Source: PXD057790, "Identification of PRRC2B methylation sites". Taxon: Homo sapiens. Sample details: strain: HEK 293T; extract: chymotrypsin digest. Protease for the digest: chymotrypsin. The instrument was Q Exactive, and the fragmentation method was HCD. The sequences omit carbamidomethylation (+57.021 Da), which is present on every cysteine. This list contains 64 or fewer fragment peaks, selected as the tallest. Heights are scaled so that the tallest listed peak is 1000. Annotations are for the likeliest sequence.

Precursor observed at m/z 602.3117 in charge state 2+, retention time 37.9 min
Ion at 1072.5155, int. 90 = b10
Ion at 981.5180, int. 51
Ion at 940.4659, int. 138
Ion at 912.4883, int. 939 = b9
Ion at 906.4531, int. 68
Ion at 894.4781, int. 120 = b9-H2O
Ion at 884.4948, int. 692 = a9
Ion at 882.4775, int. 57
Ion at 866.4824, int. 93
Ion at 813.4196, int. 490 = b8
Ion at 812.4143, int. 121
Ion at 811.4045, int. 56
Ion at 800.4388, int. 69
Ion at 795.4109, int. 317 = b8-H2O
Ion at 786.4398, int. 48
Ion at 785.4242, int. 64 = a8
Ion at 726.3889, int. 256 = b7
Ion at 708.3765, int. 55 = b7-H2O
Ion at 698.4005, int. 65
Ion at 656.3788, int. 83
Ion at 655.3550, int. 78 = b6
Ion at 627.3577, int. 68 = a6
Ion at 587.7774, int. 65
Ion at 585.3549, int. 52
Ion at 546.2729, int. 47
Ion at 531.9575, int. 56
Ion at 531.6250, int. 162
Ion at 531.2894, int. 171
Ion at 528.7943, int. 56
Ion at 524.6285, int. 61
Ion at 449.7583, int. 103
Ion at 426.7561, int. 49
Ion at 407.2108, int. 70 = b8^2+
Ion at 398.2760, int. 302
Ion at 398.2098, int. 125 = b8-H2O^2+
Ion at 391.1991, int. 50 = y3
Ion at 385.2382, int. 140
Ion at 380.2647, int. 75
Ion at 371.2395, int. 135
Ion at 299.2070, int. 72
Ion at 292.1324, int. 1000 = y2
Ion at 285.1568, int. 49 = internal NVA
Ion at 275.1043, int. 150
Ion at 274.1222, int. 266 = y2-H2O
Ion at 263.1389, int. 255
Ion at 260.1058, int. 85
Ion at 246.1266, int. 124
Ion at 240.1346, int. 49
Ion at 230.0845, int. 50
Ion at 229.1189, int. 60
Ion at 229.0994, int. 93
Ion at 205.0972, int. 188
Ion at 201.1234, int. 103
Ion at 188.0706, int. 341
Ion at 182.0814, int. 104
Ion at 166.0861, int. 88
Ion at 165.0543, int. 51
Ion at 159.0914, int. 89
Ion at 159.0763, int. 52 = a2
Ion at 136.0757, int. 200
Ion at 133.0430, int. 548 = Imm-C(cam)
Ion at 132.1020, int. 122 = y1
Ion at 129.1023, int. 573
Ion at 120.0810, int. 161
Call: EGVRNVASVCL
Reliability: confident
Modifications: only the fixed ones; Chemical formula: C49H86N16O17S; Bond coverage: 5 of 10; Measured neutral mass: 1202.609 Da; Residues whose order the peaks leave open: E1-V6